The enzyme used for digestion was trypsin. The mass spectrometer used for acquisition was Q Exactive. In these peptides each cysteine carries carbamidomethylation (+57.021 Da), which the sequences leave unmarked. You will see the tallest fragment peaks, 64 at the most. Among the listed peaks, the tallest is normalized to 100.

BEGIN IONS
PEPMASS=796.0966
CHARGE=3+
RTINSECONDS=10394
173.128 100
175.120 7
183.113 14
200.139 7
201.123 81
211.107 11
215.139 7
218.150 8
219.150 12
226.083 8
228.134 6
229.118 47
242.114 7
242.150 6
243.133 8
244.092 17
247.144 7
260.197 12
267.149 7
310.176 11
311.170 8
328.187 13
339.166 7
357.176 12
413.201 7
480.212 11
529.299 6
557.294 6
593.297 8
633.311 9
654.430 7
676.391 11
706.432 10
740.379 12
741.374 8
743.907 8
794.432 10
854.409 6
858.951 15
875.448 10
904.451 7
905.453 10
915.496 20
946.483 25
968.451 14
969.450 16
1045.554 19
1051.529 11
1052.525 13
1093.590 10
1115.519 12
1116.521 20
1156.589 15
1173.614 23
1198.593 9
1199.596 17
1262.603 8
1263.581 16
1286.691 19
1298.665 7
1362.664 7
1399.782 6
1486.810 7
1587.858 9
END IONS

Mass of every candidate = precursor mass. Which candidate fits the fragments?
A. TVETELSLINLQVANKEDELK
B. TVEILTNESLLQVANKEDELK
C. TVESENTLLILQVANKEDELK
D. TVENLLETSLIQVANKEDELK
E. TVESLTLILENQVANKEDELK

Option D, TVENLLETSLIQVANKEDELK.

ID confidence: firm, 99%
Matched peaks: y2 at 260.197, y5 at 633.311, y7 at 875.448, y8 at 946.483, y9 at 1045.554, y10 at 1173.614, y11 at 1286.691, y12 at 1399.782, y13 at 1486.810, y13(2+) at 743.907, y14 at 1587.858, y14(2+) at 794.432, y15(2+) at 858.951, y16(2+) at 915.496, y19(2+) at 1093.590, b2 at 201.123, b5 at 557.294, y10-17 at 1156.589, b2-18 at 183.113, a2 at 173.128, a5 at 529.299, internal NL-28 at 200.139, internal VE-18 at 211.107, internal LE-28 at 215.139, internal EN-18 at 226.083, internal NL at 228.134, internal VE at 229.118, internal IQ at 242.150, internal LE at 243.133, internal EN at 244.092, internal ENL-18 at 339.166, internal ENL at 357.176